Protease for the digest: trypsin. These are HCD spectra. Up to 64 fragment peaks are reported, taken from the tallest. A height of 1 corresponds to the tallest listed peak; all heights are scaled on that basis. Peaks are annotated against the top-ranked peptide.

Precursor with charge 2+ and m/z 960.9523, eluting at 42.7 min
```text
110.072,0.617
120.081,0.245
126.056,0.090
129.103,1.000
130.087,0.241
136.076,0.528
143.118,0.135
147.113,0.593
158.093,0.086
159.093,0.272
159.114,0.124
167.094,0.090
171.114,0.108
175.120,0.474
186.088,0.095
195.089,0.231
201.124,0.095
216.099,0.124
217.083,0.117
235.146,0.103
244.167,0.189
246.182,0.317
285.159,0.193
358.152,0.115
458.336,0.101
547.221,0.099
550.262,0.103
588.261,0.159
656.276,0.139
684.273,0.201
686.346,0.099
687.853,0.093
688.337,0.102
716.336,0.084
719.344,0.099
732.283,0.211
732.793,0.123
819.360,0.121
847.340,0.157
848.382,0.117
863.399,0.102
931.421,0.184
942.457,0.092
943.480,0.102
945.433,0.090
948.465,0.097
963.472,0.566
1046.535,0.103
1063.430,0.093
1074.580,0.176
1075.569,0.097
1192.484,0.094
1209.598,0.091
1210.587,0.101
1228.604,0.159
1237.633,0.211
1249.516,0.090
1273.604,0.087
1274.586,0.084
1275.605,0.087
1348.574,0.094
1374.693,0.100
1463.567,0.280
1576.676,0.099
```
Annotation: 147.113 is y1 +K, 246.182 is y2 +V, 458.336 is y4 +LV, 1074.580 is y10, 1237.633 is y11 +Y, 1374.693 is y12 +H, 687.853 is y12++, 217.083 is b2 +SE, 547.221 is b5 +GSW, 684.273 is b6 +H, 847.340 is b7 +Y, 1063.430 is b9 +SE, 1463.567 is b13, 732.283 is b13++, 1576.676 is b14 +L, 129.103 is y1-H2O, 130.087 is y1-NH3, 110.072 is imm H, 136.076 is imm Y, 159.093 is imm W
Proposed sequence: SEGSWHYSEEGVDLVVK
Probability correct: 0.99
Modified residues: none
Chemical formula: C85H125N21O30
Theoretical neutral mass: 1919.8901 Da
Error: -0.0 ppm
Explained intensity: 48%
Cleavages seen: 9 of 16
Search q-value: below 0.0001
Measured neutral mass: 1919.890 Da
Order taken from the database: S1-E2, G3-W5, S8-E9, E10-D13